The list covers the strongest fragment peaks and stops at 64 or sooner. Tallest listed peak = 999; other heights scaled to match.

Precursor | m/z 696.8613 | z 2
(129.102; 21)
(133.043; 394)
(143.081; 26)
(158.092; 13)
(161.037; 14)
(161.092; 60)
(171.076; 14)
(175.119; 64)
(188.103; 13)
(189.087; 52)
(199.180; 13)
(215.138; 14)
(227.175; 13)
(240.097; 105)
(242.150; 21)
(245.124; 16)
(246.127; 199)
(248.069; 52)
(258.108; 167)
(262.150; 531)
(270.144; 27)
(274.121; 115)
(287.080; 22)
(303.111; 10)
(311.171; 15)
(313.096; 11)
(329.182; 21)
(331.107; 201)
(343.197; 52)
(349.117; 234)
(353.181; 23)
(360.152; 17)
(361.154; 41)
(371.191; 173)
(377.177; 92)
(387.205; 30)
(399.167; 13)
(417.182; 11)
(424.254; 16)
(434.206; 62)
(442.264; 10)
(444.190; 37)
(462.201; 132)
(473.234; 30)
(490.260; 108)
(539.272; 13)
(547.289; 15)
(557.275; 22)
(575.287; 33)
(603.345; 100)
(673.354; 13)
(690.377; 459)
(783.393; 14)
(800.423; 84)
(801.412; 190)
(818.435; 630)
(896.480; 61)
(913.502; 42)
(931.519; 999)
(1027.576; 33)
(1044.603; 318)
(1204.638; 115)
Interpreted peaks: 931.519 (y8) | 818.435 (y7) | 262.150 (y2) | 690.377 (y6) | 133.043 (imm C(cam)) | 1044.603 (y9) | 349.117 (b3) | 331.107 (b3-H2O) | 246.127 (internal C(cam)I-CO) | 801.412 (y7-NH3) | 462.201 (b4) | 274.121 (internal C(cam)I) | 1204.638 (y10) | 490.260 (y4) | 603.345 (y5) | 377.177 (y3) | 800.423 (y7-H2O) | 175.119 (y1) | 434.206 (a4) | 161.092 (a2) | 189.087 (b2) | 248.069 (internal SC(cam)) | 913.502 (y8-H2O) | 361.154 (internal SC(cam)I) | 444.190 (b4-H2O) | 575.287 (b5) | 1027.576 (y9-NH3) | 387.205 (internal C(cam)II) | 473.234 (y4-NH3) | 557.275 (b5-H2O) | 329.182 (internal IQS) | 242.150 (internal IQ) | 360.152 (y3-NH3) | 245.124 (y2-NH3) | 311.171 (internal IQS-H2O) | 547.289 (a5) | 171.076 (b2-H2O) | 199.180 (internal II-CO) | 673.354 (y6-NH3) | 227.175 (internal II) | 158.092 (y1-NH3) | 442.264 (internal IIQS)
Best candidate: TSC(cam)IIQSILDSR 0.99
Mods: carbamidomethylation on C3; Molecular formula: C57H101N17O21S; Monoisotopic mass: 1391.7079 Da; Precursor error: +0.1 ppm; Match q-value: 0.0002; Observed mass: 1391.708 Da; Order not shown by the fragments: T1-S2

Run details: The sample: material: cells. Enzymatic digestion was performed using trypsin. For these measurements the instrument was Orbitrap Fusion Lumos.